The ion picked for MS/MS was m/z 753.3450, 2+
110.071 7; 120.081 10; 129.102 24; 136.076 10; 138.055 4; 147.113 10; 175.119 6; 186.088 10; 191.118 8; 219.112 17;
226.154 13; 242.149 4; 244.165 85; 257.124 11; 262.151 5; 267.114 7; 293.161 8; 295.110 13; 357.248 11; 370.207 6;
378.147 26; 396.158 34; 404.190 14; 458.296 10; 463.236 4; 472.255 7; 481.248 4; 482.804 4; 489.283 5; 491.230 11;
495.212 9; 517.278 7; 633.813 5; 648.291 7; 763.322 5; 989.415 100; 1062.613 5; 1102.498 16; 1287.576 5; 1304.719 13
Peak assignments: 175.119 [y1] | 262.151 [y2] | 648.291 [y5] | 763.322 [y6] | 989.415 [y8] | 495.212 [y8(2+)] | 1102.498 [y9] | 1287.576 [y11] | 219.112 [b2] | 404.190 [b4] | 517.278 [b5] | 191.118 [a2] | 489.283 [a5] | 257.124 [int. AGQ] | 370.207 [int. AGQL] | 120.081 [F immonium]
Proposed peptide: FAGQLPEDEQESR
Probability correct: 99%
Modifications: none; Elemental formula: C63H96N18O25; Theoretical neutral mass: 1504.6794 Da; Mass error: -2.6 ppm; Intensity explained: 41%; Bonds covered: 7 of 12; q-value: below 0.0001; Source protein: Microtubule-actin cross-linking factor 1 (A0A7M7Q4I4); Position in protein: 7460-7472; Order not fixed by the main ion series: F1-A2, G3-Q4, P6-E7, E9-E11

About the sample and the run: Organism of origin: Nasonia vitripennis. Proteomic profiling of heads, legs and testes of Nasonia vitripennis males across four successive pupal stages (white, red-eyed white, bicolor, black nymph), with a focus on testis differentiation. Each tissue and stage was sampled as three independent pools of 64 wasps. Digestion: trypsin. Instrument for these spectra: Q Exactive HF.